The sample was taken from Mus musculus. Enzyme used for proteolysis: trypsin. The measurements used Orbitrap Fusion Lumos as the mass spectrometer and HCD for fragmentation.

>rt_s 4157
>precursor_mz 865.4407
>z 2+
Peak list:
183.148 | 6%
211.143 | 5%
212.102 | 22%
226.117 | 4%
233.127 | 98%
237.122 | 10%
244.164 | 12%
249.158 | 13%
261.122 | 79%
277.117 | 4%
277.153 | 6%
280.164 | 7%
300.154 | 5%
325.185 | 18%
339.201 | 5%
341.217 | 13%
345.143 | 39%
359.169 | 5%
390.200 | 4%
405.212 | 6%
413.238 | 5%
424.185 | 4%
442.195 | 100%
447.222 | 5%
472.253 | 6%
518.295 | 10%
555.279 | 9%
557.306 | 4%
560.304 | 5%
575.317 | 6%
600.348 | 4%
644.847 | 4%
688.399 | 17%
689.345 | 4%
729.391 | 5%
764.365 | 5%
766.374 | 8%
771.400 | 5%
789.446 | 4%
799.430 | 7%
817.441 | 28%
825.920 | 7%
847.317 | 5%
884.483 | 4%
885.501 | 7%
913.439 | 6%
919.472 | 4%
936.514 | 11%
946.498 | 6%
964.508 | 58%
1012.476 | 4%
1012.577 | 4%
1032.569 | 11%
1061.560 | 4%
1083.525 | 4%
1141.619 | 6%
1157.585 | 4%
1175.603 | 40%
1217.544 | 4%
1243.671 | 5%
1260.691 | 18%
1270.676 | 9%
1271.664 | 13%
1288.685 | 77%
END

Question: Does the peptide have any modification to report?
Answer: Nope.

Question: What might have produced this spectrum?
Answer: KFELGLEFPNLPYY 0.99

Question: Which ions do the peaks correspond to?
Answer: y2+ at 345.143 | y3+ at 442.195 | y4+ at 555.279 | y6+ at 766.374 | y7+ at 913.439 | b3+ at 405.212 | b4+ at 518.295 | b5+ at 575.317 | b6+ at 688.399 | b7+ at 817.441 | b8+ at 964.508 | b9+ at 1061.560 | b10+ at 1175.603 | b11+ at 1288.685 | b11++ at 644.847 | y3-H2O+ at 424.185 | b5-H2O+ at 557.306 | b7-H2O+ at 799.430 | b8-H2O+ at 946.498 | b10-H2O+ at 1157.585 | b11-H2O+ at 1270.676 | b11-NH3+ at 1271.664 | a7+ at 789.446 | a8+ at 936.514 | a11+ at 1260.691 | LP-CO internal at 183.148 | LP internal at 211.143 | PN internal at 212.102 | PY-CO internal at 233.127 | PY internal at 261.122 | FE internal at 277.117 | ELG internal at 300.154 | PNL internal at 325.185 | FPN internal at 359.169 | FEL internal at 390.200 | ELGL internal at 413.238 | FELG internal at 447.222 | FPNL internal at 472.253

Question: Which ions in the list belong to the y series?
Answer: y2, y3, y4, y6 and y7.

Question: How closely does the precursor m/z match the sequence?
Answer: The expected m/z is 865.4454, making the error -5.5 ppm.